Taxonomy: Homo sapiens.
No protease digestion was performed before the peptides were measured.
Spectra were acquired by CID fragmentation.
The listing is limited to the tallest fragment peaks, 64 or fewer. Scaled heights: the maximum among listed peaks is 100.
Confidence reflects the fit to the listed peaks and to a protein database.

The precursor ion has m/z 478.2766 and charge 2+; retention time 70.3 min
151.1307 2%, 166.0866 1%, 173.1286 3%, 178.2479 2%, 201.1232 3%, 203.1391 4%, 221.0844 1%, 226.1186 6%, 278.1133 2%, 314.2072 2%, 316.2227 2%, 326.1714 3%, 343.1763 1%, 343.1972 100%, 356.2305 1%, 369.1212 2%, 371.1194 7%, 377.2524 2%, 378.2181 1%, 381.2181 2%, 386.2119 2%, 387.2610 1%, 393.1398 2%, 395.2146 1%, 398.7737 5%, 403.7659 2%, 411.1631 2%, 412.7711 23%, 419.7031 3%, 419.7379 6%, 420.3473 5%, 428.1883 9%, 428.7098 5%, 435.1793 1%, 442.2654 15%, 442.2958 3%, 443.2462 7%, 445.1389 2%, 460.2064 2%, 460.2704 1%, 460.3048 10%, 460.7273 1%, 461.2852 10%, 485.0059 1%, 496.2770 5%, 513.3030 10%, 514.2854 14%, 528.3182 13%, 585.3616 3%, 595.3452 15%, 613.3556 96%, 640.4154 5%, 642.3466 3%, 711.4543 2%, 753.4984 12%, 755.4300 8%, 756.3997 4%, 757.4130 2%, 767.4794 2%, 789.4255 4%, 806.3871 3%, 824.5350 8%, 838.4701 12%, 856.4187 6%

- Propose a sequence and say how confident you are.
  SILEAVPQV
Match confidence: very high, 99%
Alternative assignments: -

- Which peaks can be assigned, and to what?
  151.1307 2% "?", 166.0866 1% "?", 173.1286 3% "a2", 178.2479 2% "?", 201.1232 3% "b2", 203.1391 4% "?", 221.0844 1% "?", 226.1186 6% "int(PQ)", 278.1133 2% "?", 314.2072 2% "b3", 316.2227 2% "?", 326.1714 3% "y3-17", 343.1763 1% "?", 343.1972 100% "y3", 356.2305 1% "?", 369.1212 2% "?", 371.1194 7% "?", 377.2524 2% "?", 378.2181 1% "?", 381.2181 2% "?", 386.2119 2% "?", 387.2610 1% "?", 393.1398 2% "?", 395.2146 1% "?", 398.7737 5% "?", 403.7659 2% "?", 411.1631 2% "?", 412.7711 23% "?", 419.7031 3% "?", 419.7379 6% "?", 420.3473 5% "?", 428.1883 9% "?", 428.7098 5% "?", 435.1793 1% "?", 442.2654 15% "y4", 442.2958 3% "?", 443.2462 7% "b4", 445.1389 2% "?", 460.2064 2% "?", 460.2704 1% "?", 460.3048 10% "?", 460.7273 1% "?", 461.2852 10% "?", 485.0059 1% "?", 496.2770 5% "b5-18", 513.3030 10% "y5", 514.2854 14% "b5", 528.3182 13% "?", 585.3616 3% "a6", 595.3452 15% "b6-18", 613.3556 96% "b6", 640.4154 5% "?", 642.3466 3% "y6", 711.4543 2% "?", 753.4984 12% "?", 755.4300 8% "y7", 756.3997 4% "?", 757.4130 2% "?", 767.4794 2% "?", 789.4255 4% "?", 806.3871 3% "?", 824.5350 8% "?", 838.4701 12% "b8", 856.4187 6% "?"
Likely interfering peptide: SRLVLALAL (2+, m/z 478.32): y2 203.1391, y3 316.2227, y4 387.2610, b6 640.4154, b7 753.4984, b8 824.5350